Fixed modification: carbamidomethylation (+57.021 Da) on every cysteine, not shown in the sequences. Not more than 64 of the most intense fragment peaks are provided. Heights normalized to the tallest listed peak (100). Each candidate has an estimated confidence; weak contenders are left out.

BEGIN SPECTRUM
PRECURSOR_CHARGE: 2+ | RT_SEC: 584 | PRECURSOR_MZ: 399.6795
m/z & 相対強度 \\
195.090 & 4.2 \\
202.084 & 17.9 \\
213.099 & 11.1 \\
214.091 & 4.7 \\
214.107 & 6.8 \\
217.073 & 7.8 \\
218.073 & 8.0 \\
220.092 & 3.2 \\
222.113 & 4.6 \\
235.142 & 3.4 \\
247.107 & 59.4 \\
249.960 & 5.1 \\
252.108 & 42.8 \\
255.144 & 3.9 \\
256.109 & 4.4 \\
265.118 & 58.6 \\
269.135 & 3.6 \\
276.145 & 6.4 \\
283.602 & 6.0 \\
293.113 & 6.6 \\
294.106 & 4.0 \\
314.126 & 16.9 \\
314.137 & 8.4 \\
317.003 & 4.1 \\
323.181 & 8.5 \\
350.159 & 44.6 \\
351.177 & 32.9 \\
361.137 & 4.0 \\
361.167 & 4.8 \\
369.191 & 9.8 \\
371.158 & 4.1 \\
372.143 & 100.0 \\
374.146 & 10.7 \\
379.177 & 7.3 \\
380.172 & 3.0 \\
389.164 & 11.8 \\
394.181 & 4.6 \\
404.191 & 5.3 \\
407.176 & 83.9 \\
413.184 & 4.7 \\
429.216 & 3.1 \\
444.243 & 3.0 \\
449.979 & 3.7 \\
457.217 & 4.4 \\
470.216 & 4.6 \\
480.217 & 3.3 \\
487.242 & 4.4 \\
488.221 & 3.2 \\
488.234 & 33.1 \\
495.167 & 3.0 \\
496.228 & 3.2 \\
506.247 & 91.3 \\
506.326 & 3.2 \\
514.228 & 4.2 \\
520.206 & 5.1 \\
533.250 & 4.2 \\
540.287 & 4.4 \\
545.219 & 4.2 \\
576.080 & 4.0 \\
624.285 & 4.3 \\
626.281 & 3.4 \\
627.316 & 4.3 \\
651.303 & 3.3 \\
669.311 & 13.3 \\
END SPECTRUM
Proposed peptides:
1. EYVGHGH, probability 0.98
PTMs: none | Elemental formula: C35H47N11O11 | Monoisotopic mass: 797.3457 Da | Precursor mass error: -1.5 ppm | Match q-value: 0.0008 | Organism: Caulobacter vibrioides | Cleavage: one end was not made by the enzyme | Residues whose order the peaks leave open: G6-H7
Peak labels: 195.090 y2-H2O, 213.099 y2, 252.108 internal GHG, 265.118 a2, 293.113 b2, 350.159 y3, 351.177 internal VGHG, 407.176 y4, 457.217 internal YVGH, 506.247 y5, 669.311 y6

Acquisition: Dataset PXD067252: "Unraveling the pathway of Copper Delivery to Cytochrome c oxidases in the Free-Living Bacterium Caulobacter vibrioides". Derived from Caulobacter vibrioides NA1000. Experimental condition: strain: NA1000; material: whole cells. Proteolysis: trypsin. Acquisition was done on timsTOF Pro.